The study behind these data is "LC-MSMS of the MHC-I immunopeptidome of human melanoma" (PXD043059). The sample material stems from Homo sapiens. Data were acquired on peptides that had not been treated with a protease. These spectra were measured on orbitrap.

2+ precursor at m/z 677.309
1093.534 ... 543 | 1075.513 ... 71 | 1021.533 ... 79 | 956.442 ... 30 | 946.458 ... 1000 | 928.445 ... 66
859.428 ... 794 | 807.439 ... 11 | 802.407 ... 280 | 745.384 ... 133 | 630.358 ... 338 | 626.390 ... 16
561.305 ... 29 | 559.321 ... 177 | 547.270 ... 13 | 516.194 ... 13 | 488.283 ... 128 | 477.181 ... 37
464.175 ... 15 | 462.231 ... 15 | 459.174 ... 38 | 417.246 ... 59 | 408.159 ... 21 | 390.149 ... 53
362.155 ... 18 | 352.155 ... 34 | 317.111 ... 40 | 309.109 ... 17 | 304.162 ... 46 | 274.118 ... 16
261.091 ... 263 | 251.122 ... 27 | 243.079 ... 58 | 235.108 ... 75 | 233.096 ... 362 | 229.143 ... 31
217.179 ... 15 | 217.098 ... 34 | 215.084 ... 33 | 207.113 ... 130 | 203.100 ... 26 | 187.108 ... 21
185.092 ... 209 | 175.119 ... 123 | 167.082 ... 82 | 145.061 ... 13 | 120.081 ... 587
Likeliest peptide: EMFSGGDAAALER
Estimated probability: 99%
Could also be: none found
Elemental formula: C56H88N16O21S
Monoisotopic mass: 1352.6031 Da
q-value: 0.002
Protein match: Laminin subunit beta-2 (LAMB2, P55268)
Species: Homo sapiens
Observed mass: 1352.603 Da
Peak assignments:
175.119,y1
304.162,y2
417.246,y3
488.283,y4
559.321,y5
630.358,y6
745.384,y7
802.407,y8
859.428,y9
946.458,y10
1093.534,y11
547.270,y11++
261.091,b2
408.159,b3
928.445,y10-H2O
1075.513,y11-H2O
243.079,b2-H2O
390.149,b3-H2O
477.181,b4-H2O
233.096,a2
145.061,internal SG
207.113,internal FS-CO
217.098,internal FS-H2O
235.108,internal FS
317.111,internal SGGD
120.081,imm(F)